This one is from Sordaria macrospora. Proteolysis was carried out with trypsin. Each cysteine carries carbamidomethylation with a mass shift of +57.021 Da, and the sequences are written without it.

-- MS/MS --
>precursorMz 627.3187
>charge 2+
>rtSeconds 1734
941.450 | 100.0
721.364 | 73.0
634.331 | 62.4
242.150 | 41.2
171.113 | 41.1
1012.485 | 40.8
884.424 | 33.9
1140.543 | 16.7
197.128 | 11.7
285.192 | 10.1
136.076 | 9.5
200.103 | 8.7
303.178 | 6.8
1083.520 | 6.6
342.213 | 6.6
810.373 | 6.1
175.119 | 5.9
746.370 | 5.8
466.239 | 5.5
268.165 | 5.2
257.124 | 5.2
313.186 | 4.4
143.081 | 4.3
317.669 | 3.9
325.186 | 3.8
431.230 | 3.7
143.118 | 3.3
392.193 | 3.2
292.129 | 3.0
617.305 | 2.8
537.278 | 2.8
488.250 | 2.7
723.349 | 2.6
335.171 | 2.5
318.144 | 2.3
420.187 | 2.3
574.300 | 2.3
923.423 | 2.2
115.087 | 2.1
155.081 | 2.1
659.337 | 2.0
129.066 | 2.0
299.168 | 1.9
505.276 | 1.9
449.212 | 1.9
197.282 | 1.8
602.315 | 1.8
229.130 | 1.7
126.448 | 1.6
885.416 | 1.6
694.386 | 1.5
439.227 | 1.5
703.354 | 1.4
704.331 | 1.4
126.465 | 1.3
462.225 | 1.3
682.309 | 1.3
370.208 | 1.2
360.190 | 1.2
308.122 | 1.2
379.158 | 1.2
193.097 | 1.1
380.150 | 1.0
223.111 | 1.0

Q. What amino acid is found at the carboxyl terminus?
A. Arginine, written R.

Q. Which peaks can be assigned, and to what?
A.
y9 941.450
y7 721.364
y6 634.331
b3 242.150
b2 171.113
y10 1012.485
y8 884.424
y12 1140.543
a4 285.192
Y immonium 136.076
int(GAA) 200.103
y3 303.178
y11 1083.520
a5 342.213
y1 175.119
y4 466.239
int(GAAG) 257.124
b4 313.186
int(AA) 143.081
y6^2 317.669
a2 143.118
int(AGY) 292.129
y6-NH3 617.305
y5 537.278
int(AA-CO) 115.087
int(GA) 129.066
y4-NH3 449.212
y2-NH3 229.130
y7-H2O 703.354
y7-NH3 704.331
y9-H2O^2 462.225
b5 370.208
int(GYS) 308.122
int(AGYS) 379.158

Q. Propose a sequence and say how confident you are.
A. LGAAGYSPAYGAR (confidence 0.99)

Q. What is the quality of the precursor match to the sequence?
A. Since the calculated m/z is 627.3173, the error works out to +2.2 ppm.